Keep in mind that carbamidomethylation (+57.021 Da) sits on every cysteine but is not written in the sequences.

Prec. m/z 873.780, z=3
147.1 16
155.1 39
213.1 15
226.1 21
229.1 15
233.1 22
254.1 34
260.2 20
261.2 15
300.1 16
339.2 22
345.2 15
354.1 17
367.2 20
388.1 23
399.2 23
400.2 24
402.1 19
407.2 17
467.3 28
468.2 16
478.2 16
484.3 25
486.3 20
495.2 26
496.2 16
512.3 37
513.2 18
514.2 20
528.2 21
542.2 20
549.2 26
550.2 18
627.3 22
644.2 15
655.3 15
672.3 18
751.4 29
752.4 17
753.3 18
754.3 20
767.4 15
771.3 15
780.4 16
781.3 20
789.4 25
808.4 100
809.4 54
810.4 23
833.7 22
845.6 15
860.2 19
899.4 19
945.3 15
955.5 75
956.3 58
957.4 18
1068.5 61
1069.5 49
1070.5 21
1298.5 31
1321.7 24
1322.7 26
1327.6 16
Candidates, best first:
1) LGNNICVQGNIDPGVLFGSQEFIK, 0.99
PTMs: only the fixed ones | Elemental formula: C116H183N31O36S | Theoretical neutral mass: 2618.3163 Da | Explained intensity: 46% | Cleavages seen: 13 of 23 | Source protein: Uroporphyrinogen decarboxylase (hemE, Q114U6) | Location: 281-304 | Taxon: Trichodesmium erythraeum | Precursor neutral mass: 2618.318 Da
Annotation:
147.1: y1
260.2: y2
399.2: b4
407.2: y3
478.2: y8++
484.3: a5
495.2: b5-NH3
512.3: b5
655.3: b6-NH3
672.3: b6
751.4: y6
752.4: y6 iso1
753.3: b7-H2O
754.3: b7-NH3
771.3: b7
808.4: y7
809.4: y7 iso1
899.4: b8
955.5: y8
1068.5: y9
1069.5: y9 iso1
1298.5: b12
1321.7: y12

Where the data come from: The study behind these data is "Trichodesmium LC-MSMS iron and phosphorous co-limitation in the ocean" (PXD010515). The sample was prepared from Trichodesmium erythraeum IMS101. Experimental condition: strain: IMS101. Proteolytic enzyme: trypsin. Spectra were acquired on Orbitrap Fusion. MS2 resolution: low (0.5 m/z tolerance).